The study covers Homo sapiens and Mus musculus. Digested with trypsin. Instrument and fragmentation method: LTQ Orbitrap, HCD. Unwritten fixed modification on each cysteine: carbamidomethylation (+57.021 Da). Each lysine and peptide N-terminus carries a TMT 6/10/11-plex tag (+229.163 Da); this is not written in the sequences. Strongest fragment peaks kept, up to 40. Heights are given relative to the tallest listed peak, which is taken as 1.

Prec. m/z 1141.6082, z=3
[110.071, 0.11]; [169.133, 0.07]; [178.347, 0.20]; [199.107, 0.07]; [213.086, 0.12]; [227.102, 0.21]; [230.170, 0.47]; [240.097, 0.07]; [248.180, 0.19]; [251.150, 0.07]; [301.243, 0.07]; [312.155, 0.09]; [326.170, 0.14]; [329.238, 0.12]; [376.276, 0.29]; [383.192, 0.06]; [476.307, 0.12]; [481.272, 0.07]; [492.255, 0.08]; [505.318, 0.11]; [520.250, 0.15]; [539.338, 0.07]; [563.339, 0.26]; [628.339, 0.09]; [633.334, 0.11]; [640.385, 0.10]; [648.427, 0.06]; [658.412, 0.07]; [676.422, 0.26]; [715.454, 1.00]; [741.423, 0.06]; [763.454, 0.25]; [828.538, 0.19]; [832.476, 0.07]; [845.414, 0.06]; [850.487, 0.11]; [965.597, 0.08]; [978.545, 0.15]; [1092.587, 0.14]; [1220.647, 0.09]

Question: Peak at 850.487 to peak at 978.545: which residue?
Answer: A difference of 128.058 is observed; it matches glutamine (Q), residue mass 128.059.

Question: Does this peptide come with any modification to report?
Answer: No, none.

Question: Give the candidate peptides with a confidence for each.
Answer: {"VFSISSQNQQESSVPEVPDVAHLPLEK": "99%"}

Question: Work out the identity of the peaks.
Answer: 110.071 (Imm-H); 199.107 (internal-PE-CO); 213.086 (internal-PD); 227.102 (internal-PE); 230.170 (intact tag); 251.150 (internal-HL); 301.243 (a1); 312.155 (internal-VPD); 326.170 (internal-VPE); 329.238 (b1); 376.276 (y1); 383.192 (internal-PDVA); 476.307 (b2); 505.318 (y2); 520.250 (internal-PDVAH); 563.339 (b3); 633.334 (internal-PDVAHL); 648.427 (a4); 658.412 (b4-H2O); 676.422 (b4); 715.454 (y4); 763.454 (b5); 828.538 (y5); 832.476 (b6-H2O); 850.487 (b6); 965.597 (y6); 978.545 (b7); 1092.587 (b8); 1220.647 (b9)

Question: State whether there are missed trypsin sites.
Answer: It has none.

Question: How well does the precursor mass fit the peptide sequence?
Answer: We calculate m/z 1141.6118, so the error is -3.1 ppm.

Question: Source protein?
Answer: PHD finger protein 20-like protein 1 (PHF20L1, A8MW92, Homo sapiens), residues 442 to 468.